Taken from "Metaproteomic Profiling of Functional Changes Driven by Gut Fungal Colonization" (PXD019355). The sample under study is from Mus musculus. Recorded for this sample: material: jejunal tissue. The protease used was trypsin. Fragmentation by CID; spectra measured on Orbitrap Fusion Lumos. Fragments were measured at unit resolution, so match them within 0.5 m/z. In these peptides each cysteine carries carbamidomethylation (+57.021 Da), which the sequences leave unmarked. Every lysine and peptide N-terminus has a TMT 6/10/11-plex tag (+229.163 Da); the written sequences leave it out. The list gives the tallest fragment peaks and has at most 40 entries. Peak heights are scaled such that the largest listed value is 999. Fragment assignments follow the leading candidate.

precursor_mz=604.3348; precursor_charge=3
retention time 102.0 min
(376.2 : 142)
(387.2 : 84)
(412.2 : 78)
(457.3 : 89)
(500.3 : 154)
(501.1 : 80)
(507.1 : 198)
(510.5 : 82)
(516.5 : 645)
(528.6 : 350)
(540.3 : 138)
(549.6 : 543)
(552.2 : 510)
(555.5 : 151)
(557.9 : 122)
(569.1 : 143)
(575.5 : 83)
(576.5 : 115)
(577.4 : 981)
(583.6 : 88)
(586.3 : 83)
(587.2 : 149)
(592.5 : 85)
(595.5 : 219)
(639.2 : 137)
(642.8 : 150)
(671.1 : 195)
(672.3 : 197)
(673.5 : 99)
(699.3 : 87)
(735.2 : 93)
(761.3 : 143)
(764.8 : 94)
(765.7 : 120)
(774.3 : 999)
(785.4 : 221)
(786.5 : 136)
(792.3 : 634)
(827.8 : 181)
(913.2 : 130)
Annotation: nothing assigned
Leading candidate: no confident match
Observed mass: 1809.983 Da